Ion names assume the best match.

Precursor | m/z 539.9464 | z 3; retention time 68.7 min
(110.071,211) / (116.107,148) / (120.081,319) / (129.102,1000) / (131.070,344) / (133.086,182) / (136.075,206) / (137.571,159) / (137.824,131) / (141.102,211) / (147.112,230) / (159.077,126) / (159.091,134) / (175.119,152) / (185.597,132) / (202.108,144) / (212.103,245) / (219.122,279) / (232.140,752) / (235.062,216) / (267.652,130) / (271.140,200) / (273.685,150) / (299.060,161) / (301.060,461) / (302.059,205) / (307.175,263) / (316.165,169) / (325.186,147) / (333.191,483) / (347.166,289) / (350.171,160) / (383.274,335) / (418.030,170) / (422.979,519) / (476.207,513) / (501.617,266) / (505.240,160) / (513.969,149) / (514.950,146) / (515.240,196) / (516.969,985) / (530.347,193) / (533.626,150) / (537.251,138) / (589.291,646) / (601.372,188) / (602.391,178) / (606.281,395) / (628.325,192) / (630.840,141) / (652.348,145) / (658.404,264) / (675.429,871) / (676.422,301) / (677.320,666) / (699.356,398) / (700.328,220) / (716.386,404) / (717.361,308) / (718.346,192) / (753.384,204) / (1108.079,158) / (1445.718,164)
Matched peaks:
- 147.11: y1
- 333.19: y2
- 505.24: y4
- 606.28: y5
- 677.32: y6
- 515.24: b5
- 628.33: b6
- 699.36: b7
- 129.10: y1-H2O
- 316.17: y2-NH3
- 159.09: imm(W)
Assignment: KVGDDIAK[GG]ATGDWK, firm, 99%
Modified residues: a diglycine remnant of ubiquitin on K8
Formula: C70H112N20O24
Precursor error: +0.9 ppm
Explained intensity: 22%
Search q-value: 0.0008
Species: Homo sapiens

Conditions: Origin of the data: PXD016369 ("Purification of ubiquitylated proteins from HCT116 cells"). The origin of the sample is Homo sapiens. Sample conditions: strain: HCT116; material: cells; health: colon carcinoma; treatment: untreated; dose: 0 M; time: 0 min; extract: di-Gly peptide enrichment of TUBE-captured ubiquitylated proteins. Proteins were cut into peptides with trypsin. Which instrument? Q Exactive.